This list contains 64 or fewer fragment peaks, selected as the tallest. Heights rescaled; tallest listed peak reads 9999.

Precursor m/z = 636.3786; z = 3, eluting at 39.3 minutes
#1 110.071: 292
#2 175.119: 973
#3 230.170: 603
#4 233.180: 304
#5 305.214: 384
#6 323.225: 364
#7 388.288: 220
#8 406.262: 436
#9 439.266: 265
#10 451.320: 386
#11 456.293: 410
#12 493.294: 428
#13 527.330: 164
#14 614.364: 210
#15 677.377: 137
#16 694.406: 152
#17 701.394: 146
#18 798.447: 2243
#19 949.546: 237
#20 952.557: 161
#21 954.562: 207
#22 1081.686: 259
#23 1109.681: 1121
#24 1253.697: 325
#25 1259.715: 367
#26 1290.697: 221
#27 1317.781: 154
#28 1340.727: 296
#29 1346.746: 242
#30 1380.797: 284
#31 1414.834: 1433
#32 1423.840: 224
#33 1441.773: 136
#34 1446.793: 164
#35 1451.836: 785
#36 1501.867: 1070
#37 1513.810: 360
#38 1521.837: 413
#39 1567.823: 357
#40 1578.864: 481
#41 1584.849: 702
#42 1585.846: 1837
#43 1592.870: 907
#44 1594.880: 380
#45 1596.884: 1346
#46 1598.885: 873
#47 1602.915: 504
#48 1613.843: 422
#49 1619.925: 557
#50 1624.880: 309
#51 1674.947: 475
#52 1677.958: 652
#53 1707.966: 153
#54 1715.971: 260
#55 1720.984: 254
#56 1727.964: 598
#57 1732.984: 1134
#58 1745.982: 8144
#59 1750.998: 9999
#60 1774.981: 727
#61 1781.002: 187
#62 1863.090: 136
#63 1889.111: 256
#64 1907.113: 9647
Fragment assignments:
mz,ion
175.119,y1
456.293,y4
527.330,y5
614.364,y6
701.394,y7
798.447,y8
1317.781,y10
1414.834,y11
1501.867,y12
406.262,b1
493.294,b2
677.377,b4
1109.681,b5
1380.797,b8
1451.836,b9
1619.925,b11
439.266,y4-NH3
1715.971,b12-NH3
1081.686,a5
1423.840,a9
1907.113,prec
305.214,tag ion
Best hit: [TMTpro]-TSPSK[TMTpro]PSSAPALR (prob. 99%)
Calculated monoisotopic mass: 1906.1133 Da
Precursor mass error: +0.3 ppm
Bond coverage: 11 of 12
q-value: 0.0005
Protein match: Microtubule-associated protein 4 (Map4, Q5M7W5)
Protein positions: 760-772

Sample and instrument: Organism: Rattus norvegicus. Enzyme used for proteolysis: trypsin. Analysis was carried out on Q Exactive HF.